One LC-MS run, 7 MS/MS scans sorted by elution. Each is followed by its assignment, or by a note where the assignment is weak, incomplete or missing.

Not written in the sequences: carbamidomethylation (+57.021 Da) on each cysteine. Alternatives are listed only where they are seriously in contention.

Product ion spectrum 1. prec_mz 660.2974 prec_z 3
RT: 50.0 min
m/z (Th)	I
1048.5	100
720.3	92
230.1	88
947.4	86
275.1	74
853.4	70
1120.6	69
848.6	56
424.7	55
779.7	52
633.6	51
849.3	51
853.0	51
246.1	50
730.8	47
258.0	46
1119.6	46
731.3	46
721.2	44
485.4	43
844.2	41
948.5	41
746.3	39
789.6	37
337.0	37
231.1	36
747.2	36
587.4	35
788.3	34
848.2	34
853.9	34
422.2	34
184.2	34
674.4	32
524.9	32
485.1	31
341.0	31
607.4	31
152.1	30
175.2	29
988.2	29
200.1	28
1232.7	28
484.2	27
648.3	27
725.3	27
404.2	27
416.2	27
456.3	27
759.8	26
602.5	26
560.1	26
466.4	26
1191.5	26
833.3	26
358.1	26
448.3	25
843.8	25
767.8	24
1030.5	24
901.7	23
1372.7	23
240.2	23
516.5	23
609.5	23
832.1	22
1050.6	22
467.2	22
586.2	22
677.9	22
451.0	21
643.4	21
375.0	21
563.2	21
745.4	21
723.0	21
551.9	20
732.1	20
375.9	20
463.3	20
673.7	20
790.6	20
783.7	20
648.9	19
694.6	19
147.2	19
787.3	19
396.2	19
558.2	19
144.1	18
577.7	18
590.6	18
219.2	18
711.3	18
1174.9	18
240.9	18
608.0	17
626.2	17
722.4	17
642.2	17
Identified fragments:
- 175.2: y1 +R
- 246.1: y2 +A
- 720.3: y6
- 848.6: y7 +K
- 424.7: y7++
- 947.4: y8 +V
- 1048.5: y9 +T
- 524.9: y9++
- 1119.6: y10 +A
- 1232.7: y11 +L
- 730.8: y14++ +GGN
- 788.3: y15++ +N(deam)
- 853.0: y16++ +E
- 275.1: b2 +CN
- 404.2: b3 +E
- 466.4: b9++
- 358.1: y3-NH3
- 1030.5: y9-H2O
- 608.0: y11-H2O++
- 673.7: b13++ or y12++
- 721.2: y6 13C
- 948.5: y8 13C
Plausible peptides:
  CNEN(deam)GGNLATVKSEEEAR (low)
  CNENGGN(deam)LATVKSEEEAR (very low)

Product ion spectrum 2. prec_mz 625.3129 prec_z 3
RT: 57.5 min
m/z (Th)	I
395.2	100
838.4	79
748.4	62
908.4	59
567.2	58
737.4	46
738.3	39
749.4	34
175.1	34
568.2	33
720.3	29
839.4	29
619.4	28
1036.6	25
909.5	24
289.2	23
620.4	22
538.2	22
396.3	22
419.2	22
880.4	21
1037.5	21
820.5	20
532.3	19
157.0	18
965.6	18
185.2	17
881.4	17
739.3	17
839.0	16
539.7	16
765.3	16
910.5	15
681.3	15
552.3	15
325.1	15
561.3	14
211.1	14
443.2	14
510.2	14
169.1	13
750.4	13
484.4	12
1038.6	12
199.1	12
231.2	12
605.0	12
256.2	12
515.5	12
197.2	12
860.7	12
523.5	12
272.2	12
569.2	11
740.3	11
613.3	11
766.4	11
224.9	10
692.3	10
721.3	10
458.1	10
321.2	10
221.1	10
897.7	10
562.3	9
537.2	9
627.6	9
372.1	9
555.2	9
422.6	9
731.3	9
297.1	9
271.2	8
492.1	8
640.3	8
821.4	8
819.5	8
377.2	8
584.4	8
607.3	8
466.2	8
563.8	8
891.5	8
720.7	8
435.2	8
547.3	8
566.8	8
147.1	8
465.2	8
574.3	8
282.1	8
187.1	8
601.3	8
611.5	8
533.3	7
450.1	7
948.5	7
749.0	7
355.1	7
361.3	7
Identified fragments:
- 175.1: y1 +R
- 395.2: y3 +GY
- 510.2: y4 +N(deam)
- 567.2: y5 +G
- 737.4: y7 +GI
- 838.4: y8 +T
- 563.8: y10++ +CK
- 256.2: b2 +RV
- 419.2: b3 +Y
- 532.3: b4 +L
- 748.4: b6 +SE
- 908.4: b7 +C
- 1036.6: b8 +K
- 321.2: y2-NH3
- 377.2: y3-H2O
- 948.5: y9-H2O
- 601.3: b5-H2O
- 891.5: b7-NH3
- 880.4: a7
- 396.3: y3 13C
- 533.3: b4 13C
- 909.5: b7 13C
Plausible peptides:
  RVYLSECKTGIGN(deam)GYR (very high)

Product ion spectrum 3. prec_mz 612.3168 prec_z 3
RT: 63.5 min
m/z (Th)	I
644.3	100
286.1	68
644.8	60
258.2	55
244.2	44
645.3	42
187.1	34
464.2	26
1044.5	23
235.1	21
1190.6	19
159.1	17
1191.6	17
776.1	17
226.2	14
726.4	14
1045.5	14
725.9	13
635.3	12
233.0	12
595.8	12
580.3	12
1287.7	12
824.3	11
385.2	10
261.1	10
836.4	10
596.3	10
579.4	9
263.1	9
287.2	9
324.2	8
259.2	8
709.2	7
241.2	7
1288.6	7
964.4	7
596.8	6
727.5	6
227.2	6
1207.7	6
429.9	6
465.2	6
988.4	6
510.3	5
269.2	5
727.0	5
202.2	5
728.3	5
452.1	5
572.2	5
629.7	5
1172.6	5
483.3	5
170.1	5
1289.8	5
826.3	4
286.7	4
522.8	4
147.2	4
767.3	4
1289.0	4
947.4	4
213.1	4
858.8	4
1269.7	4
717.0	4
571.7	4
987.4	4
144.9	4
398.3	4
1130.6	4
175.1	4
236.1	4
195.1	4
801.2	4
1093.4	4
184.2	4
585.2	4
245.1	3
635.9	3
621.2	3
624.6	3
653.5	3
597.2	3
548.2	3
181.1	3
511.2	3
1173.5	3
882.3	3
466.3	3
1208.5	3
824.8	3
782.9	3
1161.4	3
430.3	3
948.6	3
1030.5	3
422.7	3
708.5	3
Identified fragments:
- 147.2: y1 +K
- 244.2: y2 +P
- 464.2: y4 +GY
- 836.4: y7 +KEN(deam)
- 964.4: y8 +K
- 1190.6: y10 +PE
- 595.8: y10++
- 1287.7: y11 +P
- 644.3: y11++
- 726.4: y12++ +Y
- 286.1: b2 +VW
- 385.2: b3 +V
- 548.2: b4 +Y
- 226.2: y2-H2O
- 1172.6: y10-H2O
- 1269.7: y11-H2O
- 635.3: y11-H2O++
- 258.2: a2
- 579.4: y5 or y14+++
- 159.1: imm(W)
- 465.2: y4 13C
- 1173.5: y10-H2O 13C
- 1191.6: y10 13C
- 1288.6: y11 13C
Plausible peptides:
  VWVYPPEKKEN(deam)GYPK (high)

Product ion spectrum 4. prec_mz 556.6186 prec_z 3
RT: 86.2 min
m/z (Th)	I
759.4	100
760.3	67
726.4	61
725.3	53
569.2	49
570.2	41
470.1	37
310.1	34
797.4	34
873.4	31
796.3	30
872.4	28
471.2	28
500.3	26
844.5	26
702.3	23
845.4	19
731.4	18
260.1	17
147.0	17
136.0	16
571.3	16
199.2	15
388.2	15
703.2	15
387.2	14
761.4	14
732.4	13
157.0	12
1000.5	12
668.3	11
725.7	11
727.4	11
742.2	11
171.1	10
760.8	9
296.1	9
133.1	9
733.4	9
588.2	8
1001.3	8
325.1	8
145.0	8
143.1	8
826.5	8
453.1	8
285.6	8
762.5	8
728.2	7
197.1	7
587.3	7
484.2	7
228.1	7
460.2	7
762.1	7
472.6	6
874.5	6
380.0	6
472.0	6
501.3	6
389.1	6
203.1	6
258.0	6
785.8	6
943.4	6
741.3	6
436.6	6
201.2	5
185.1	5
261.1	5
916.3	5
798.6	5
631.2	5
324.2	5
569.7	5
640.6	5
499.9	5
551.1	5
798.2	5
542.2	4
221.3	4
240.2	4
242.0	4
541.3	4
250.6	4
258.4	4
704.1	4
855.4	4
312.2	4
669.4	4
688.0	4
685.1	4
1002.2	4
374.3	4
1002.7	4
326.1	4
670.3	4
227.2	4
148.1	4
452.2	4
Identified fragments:
- 147.0: y1 +K
- 310.1: y2 +Y
- 470.1: y3 +C
- 569.2: y4 +V
- 668.3: y5 +V
- 725.3: y6 +G
- 796.3: y7 +A
- 258.0: b2 +RT
- 387.2: b3 +E
- 500.3: b4 +L
- 587.3: b5 +S
- 702.3: b6 +N(deam)
- 759.4: b7 +G
- 872.4: b8 +L
- 436.6: b8++
- 943.4: b9 +A
- 1000.5: b10 +G
- 452.2: y3-H2O
- 453.1: y3-NH3
- 741.3: b7-H2O
- 136.0: imm(Y)
- 501.3: b4 13C
- 669.4: y5 13C
- 1001.3: b10 13C
Plausible peptides:
  RTELSN(deam)GLAGVVCYK (high)

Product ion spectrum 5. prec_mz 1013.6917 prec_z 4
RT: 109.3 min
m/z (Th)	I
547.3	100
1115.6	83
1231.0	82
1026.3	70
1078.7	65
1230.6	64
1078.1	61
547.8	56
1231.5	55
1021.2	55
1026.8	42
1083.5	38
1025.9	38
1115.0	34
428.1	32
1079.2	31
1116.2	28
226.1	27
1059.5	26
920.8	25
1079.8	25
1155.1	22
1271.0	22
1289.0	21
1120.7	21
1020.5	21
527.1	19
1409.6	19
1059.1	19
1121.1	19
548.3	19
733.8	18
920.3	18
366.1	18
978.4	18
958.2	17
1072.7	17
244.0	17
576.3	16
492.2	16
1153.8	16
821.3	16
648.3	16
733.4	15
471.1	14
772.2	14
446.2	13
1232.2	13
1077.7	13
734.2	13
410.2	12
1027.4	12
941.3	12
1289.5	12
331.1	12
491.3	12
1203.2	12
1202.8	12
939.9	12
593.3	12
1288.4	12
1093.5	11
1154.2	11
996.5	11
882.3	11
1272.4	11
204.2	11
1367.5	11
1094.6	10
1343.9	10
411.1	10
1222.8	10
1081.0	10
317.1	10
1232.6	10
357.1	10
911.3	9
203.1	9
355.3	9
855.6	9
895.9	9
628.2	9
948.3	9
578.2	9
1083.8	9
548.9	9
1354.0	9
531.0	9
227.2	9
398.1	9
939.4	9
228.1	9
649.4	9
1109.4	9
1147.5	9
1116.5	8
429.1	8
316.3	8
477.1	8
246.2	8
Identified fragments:
- 491.3: y3 +RCR
- 547.8: y8++
- 1026.3: y16++
- 1083.5: y17++ +I
- 1231.0: y20++ +PAK
- 1021.2: y26+++
- 1078.1: y28+++ +GN
- 244.0: b2 +EN
- 331.1: b3 +S
- 446.2: b4 +D
- 593.3: b5 +F
- 226.1: b2-H2O
- 428.1: b4-H2O
- 429.1: b4-H2O 13C
Plausible peptides:
  ENSDFVQGNGADLQDPAKIPDEEDQEDPYLN(deam)DRCR with an M+1 precursor (low)
  ENSDFVQGNGADLQDPAKIPDEEDQ(deam)EDPYLNDRCR with an M+1 precursor (very low)
  ENSDFVQGN(deam)GADLQDPAKIPDEEDQEDPYLNDRCR with an M+1 precursor (very low)

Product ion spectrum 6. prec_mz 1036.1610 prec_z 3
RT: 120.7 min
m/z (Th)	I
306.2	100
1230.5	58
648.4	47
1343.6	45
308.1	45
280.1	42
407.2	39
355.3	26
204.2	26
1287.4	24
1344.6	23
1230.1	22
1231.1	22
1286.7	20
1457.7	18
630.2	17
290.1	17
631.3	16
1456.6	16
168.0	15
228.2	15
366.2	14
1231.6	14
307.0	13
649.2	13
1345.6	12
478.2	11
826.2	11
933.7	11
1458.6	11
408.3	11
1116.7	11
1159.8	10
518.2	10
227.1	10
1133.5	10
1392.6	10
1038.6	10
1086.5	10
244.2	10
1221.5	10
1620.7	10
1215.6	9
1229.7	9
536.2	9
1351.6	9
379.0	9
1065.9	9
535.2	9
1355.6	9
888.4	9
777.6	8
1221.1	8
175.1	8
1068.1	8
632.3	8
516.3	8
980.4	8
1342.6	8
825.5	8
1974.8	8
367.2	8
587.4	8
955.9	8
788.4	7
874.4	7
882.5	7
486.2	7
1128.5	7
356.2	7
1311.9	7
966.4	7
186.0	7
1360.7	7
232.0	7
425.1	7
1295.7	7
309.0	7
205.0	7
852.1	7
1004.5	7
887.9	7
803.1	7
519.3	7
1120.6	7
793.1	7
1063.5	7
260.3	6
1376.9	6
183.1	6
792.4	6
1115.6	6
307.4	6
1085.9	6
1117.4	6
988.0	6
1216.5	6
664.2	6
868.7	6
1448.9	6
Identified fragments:
- 175.1: y1 +R
- 306.2: y2 +M
- 478.2: y4 +GN(deam)
- 664.2: y6 +SV
- 792.4: y7 +Q
- 1086.5: y9 +YM
- 1215.6: y10 +E
- 1343.6: y12 +GA
- 1456.6: y13 +L
- 988.0: y17++
- 1230.1: y22++
- 308.1: b2 +CF
- 407.2: b3 +V
- 204.2: b3++
- 535.2: b4 +K
- 648.4: b5 +L
- 1133.5: b10
- 826.2: b14++
- 882.5: b15++ +L
- 1221.1: y22-H2O++
- 290.1: b2-H2O
- 518.2: b4-NH3
- 1115.6: b10-H2O
- 1342.6: b12-NH3
- 1457.7: b26-H2O++
- 280.1: a2
- 1004.5: a9
- 1286.7: y11 or y23++
- 408.3: b3 13C
- 649.2: b5 13C
- 1216.5: y10 13C
- 1344.6: y12 13C
Plausible peptides:
  CFVKLPEGTTPEKYLGAEYMQSVGN(deam)MR (very high)

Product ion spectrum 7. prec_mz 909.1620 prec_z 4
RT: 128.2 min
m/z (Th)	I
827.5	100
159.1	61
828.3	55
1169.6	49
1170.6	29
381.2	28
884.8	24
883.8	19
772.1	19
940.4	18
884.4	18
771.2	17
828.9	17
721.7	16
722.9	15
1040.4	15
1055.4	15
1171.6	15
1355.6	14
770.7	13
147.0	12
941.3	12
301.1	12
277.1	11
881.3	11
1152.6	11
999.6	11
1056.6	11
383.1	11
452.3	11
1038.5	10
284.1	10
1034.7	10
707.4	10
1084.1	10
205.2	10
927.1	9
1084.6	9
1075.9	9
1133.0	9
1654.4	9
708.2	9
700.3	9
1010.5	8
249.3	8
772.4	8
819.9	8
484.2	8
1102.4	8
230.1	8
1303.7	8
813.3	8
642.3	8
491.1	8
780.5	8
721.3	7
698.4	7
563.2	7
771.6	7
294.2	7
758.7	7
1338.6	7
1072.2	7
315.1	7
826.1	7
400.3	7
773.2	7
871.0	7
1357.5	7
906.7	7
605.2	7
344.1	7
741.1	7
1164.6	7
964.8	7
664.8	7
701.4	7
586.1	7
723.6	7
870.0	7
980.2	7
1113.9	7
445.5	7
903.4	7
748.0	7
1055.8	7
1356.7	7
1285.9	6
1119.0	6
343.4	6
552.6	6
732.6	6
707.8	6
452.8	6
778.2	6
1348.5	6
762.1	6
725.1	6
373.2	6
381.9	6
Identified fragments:
- 147.0: y1 +K
- 294.2: y2 +F
- 381.2: y3 +S
- 452.3: y4 +A
- 940.4: y8
- 1055.4: y9 +D
- 1169.6: y10 +N
- 1355.6: y11 +W
- 373.2: b3 +KDE
- 721.7: b13++
- 770.7: b14++ +V
- 883.8: b16++ +II
- 277.1: y2-NH3
- 563.2: y5-NH3
- 1152.6: y10-NH3
- 827.5: b15++ or y7
- 1038.5: y18-H2O++ or y9-NH3
- 159.1: imm(W)
- 941.3: y8 13C
- 1170.6: y10 13C
- 1356.7: y11 13C
Plausible peptides:
  KDEPN(deam)NHGSGEDCVIILDNGLWNDISCQASFK (very low)
  KDEPNN(deam)HGSGEDCVIILDNGLWNDISCQASFK (very low)
  KDEPNNHGSGEDCVIILDN(deam)GLWNDISCQASFK (very low)

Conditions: Taxon: Mus musculus. Digestion of the proteins employed trypsin. Fragments were measured at unit resolution, so match them within 0.5 m/z.